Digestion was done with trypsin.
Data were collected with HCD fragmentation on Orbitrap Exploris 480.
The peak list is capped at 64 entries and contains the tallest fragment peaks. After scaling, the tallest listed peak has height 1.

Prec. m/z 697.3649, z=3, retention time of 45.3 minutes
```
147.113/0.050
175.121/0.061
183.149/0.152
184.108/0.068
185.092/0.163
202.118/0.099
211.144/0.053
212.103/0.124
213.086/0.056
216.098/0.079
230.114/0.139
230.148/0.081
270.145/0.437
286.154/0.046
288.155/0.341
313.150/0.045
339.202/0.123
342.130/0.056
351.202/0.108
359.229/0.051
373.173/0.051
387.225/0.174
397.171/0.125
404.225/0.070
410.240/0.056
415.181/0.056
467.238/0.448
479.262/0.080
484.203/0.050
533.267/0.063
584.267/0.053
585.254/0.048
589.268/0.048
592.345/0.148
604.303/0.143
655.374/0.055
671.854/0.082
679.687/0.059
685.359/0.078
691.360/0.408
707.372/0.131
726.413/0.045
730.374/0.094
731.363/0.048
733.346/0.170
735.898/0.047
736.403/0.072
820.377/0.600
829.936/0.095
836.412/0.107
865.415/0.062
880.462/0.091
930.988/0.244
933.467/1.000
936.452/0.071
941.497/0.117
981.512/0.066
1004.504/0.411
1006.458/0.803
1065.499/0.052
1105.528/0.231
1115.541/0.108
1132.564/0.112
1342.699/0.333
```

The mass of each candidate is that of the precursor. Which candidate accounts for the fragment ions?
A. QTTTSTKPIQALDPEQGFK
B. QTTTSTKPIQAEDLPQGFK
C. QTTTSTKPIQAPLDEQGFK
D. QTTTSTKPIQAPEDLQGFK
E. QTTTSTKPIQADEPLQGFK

Candidate D, QTTTSTKPIQAPEDLQGFK.

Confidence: 0.99
Ion assignments:
m/z 147.113: y1
m/z 351.202: y3
m/z 479.262: y4
m/z 592.345: y5
m/z 707.372: y6
m/z 836.412: y7
m/z 933.467: y8
m/z 467.238: y8 2+
m/z 1004.504: y9
m/z 1132.564: y10
m/z 1342.699: y12
m/z 671.854: y12 2+
m/z 735.898: y13 2+
m/z 829.936: y15 2+
m/z 880.462: y16 2+
m/z 930.988: y17 2+
m/z 981.512: y18 2+
m/z 230.114: b2
m/z 1115.541: y10-NH3
m/z 212.103: b2-H2O
m/z 213.086: b2-NH3
m/z 313.150: b3-H2O
m/z 415.181: b4-NH3
m/z 730.374: b7-H2O
m/z 731.363: b7-NH3
m/z 941.497: b9-NH3
m/z 202.118: a2
m/z 691.360: p-H2O 3+
m/z 183.149: internal PI-CO
m/z 211.144: internal PI
m/z 230.148: internal TK
m/z 339.202: internal PIQ
m/z 342.130: internal PED
m/z 410.240: internal PIQA
m/z 736.403: y13 2+ isotope
Probable co-eluting peptide: SSIVWSEAEASAR (2+), giving b3 288.155, b4 387.225, y4 404.225, y5 533.267, y6 604.303, y7 733.346, y8 820.377, y9 1006.458, y10 1105.528